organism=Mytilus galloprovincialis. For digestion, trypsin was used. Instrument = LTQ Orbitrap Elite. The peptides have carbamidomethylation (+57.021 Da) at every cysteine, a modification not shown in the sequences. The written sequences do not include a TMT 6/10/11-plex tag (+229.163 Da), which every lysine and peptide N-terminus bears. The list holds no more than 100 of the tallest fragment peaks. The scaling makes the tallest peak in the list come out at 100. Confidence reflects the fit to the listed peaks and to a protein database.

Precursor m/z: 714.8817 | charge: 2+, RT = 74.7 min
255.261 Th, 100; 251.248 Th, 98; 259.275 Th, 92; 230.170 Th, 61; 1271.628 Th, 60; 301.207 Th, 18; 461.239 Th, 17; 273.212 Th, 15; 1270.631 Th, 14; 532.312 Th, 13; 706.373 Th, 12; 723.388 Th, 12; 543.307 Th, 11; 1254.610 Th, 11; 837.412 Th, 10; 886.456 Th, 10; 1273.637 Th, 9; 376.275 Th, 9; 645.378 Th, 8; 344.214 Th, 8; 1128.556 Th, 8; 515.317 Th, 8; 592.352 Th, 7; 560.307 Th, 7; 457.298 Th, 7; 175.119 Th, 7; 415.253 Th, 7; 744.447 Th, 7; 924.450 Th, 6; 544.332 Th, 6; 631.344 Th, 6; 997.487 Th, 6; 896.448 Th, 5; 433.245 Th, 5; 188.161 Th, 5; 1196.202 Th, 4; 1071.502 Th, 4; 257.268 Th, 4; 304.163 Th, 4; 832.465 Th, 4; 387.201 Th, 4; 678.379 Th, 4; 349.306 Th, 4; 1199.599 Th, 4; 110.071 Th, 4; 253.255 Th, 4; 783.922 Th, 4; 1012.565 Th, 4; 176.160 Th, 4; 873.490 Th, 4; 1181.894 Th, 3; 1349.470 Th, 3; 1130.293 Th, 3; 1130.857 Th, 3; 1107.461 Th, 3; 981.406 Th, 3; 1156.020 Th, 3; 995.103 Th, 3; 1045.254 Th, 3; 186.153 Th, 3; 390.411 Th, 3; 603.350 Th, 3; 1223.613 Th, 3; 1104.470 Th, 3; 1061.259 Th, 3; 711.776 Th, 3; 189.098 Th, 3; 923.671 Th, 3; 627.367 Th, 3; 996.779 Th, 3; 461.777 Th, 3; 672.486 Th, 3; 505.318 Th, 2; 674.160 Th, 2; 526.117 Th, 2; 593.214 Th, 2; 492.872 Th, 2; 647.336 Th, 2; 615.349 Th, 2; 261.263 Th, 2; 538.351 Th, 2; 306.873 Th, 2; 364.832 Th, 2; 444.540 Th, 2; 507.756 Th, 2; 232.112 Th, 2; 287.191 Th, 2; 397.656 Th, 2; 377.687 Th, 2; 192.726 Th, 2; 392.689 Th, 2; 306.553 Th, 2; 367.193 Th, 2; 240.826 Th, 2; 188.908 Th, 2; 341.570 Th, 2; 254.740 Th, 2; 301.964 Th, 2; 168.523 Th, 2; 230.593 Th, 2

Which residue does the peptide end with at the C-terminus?
The residue is lysine (K).

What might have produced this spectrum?
ANQYMSEK
Est. probability: 99%

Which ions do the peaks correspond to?
| m/z | ion |
|---|---|
| 230.170 | whole tag |
| 273.212 | a1 |
| 301.207 | b1 |
| 376.275 | y1 |
| 415.253 | b2 |
| 505.318 | y2 |
| 507.756 | y6++ |
| 515.317 | a3 |
| 543.307 | b3 |
| 592.352 | y3 |
| 678.379 | a4 |
| 706.373 | b4 |
| 723.388 | y4 |
| 837.412 | b5 |
| 886.456 | y5 |
| 896.448 | a6 |
| 924.450 | b6 |
| 997.487 | y6-NH3 |
| 1128.556 | y7 |

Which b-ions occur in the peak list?
b1, b2, b3, b4, b5 and b6.

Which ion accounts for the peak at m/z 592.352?
The peak at m/z 592.352 belongs to y3, i.e. the last 3 residues (SEK), charge 1+.